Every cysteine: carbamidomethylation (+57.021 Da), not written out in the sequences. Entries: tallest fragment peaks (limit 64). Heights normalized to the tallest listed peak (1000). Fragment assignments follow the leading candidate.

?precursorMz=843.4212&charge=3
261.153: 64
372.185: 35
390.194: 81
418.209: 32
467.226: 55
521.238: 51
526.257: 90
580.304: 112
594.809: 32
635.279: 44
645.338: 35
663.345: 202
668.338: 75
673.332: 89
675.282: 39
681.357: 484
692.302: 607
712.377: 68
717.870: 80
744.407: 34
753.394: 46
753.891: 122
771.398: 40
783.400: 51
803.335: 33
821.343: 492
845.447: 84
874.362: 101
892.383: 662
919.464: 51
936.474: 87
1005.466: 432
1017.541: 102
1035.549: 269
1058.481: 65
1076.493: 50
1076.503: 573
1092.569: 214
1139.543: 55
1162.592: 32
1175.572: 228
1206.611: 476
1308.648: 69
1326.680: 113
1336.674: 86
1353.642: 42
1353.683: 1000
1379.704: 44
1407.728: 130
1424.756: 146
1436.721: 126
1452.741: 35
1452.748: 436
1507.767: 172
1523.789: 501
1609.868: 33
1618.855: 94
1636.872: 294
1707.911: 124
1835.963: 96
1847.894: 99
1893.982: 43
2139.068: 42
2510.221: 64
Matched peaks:
261.153: y(2) +NK
390.194: y(3) +E
521.238: y(4) +M
635.279: y(5) +N
692.302: y(6) +G
821.343: y(7) +E
892.383: y(8) +A
1005.466: y(9) +L
1076.503: y(10) +A
1175.572: y(11) +V
1847.894: y(18)
467.226: b(4)
580.304: b(5) +L
681.357: b(6) +T
936.474: b(9) +PGT
1035.549: b(10) +V
1092.569: b(11) +G
1206.611: b(12) +N
1353.683: b(13) +F
1452.748: b(14) +V
1523.789: b(15) +A
1636.872: b(16) +L
1707.911: b(17) +A
1893.982: b(19) +EG
2139.068: b(21) +NM
372.185: y(3)-H2O
675.282: y(6)-NH3
803.335: y(7)-H2O
874.362: y(8)-H2O
1058.481: y(10)-H2O
663.345: b(6)-H2O
1017.541: b(10)-H2O
594.809: b(12)-H2O++
1336.674: b(13)-NH3
668.338: b(13)-H2O++
717.870: b(14)-H2O++
753.394: b(15)-H2O++
753.891: b(15)-NH3++
1618.855: b(16)-H2O
845.447: b(17)-H2O++
1424.756: a(14)
418.209: internal VGNF
Assignment: LTHDLTPGTVGNFVALAEGNMENK [0.99]
Modified residues: none
Elemental formula: C109H174N30O37S
Calculated monoisotopic mass: 2527.2377 Da
Bond coverage: 17 of 23
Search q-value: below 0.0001
Measured neutral mass: 2527.242 Da
Order not shown by the fragments: L1-D4, P7-T9, N23-K24

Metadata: Material from Flavobacterium johnsoniae was analysed. Conditions of this sample: medium: CYE medium. Enzymatic digestion was performed using trypsin. Run on timsTOF Pro.